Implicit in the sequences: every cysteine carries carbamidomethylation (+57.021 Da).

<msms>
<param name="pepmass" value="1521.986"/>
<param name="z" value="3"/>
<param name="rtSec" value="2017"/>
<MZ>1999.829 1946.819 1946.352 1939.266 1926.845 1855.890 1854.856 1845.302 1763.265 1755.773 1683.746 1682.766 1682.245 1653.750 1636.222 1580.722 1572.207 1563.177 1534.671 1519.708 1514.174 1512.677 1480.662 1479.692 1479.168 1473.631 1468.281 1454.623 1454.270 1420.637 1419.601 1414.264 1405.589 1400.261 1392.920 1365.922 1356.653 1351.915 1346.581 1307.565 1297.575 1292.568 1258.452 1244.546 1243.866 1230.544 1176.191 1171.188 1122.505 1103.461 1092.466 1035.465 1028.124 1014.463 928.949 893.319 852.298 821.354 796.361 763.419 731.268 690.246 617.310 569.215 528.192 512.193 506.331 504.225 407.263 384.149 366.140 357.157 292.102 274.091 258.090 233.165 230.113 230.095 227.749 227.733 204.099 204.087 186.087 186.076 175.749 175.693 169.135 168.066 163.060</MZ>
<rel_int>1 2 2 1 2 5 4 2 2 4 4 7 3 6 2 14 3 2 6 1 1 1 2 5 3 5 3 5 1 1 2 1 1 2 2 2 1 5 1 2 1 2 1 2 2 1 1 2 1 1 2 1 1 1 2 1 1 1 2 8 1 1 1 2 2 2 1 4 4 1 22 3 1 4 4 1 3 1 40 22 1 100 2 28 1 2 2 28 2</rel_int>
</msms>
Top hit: TQLGNCSGIGDPTHYGYSTGQPCVFIK carrying about 1607 Da of N-glycan of unsettled composition
Confidence: 90%
Measured neutral mass: 4562.936 Da
Marked peaks: 204.087 [ox HexNAc], 186.076 [ox HexNAc-H2O], 168.066 [ox HexNAc-2H2O], 366.140 [ox HexHexNAc], 1580.722 [Y1²⁺], 763.419 [y(6)], 1653.750 [Y1+Fuc²⁺], 1854.856 [y(16)], 407.263 [y(3)], 258.090 [int PC], 504.225 [int PCVF], 230.113 [b(2)], 1682.245 [Y2²⁺], 357.157 [int PCV], 1479.168 [Y0²⁺], 528.192 [ox Hex2HexNAc], 186.087 [int GQ], 1763.265 [Y3²⁺], 512.193 [ox HexHexNAcFuc], 1356.653 [y(12)], 1420.637 [b(14)-H2O], 506.331 [y(4)], 230.095 [int PC-CO], 1519.708 [y(13)], 1103.461 [b(11)], 821.354 [b(16)-NH3²⁺], 617.310 [int PCVFI]

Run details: Protease for the digest: trypsin. The fragments were produced by HCD.